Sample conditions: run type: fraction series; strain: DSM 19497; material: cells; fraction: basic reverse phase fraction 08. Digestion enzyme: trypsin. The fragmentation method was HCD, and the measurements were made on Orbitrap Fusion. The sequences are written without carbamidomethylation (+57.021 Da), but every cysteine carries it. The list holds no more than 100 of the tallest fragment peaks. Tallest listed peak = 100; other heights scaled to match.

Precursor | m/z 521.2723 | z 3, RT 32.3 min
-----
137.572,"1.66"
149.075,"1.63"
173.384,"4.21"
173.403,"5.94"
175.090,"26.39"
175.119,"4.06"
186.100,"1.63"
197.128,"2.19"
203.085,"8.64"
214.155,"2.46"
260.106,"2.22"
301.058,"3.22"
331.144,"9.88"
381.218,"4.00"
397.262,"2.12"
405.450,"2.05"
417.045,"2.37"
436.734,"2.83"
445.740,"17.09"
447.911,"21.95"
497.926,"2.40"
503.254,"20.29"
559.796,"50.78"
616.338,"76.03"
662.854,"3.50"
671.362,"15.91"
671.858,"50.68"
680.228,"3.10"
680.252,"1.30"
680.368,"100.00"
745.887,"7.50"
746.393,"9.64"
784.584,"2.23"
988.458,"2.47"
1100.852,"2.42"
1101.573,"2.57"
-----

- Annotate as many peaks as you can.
  175.119 → y1 +R
381.218 → y6++
445.740 → y7++ +E
503.254 → y8++ +D
559.796 → y9++ +I
616.338 → y10++ +I
680.368 → y11++ +Q
745.887 → y12++ +M
203.085 → b2 +AM
331.144 → b3 +Q
436.734 → y7-H2O++
671.362 → y11-H2O++
671.858 → y11-NH3++
175.090 → a2
260.106 → internal MQ
746.393 → y12++ M+1

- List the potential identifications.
  AMQIIDELESTRR
Estimated probability: 99%

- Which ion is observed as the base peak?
  m/z 680.368 is y11++: the last 11 residues (QIIDELESTRR), charge 2+.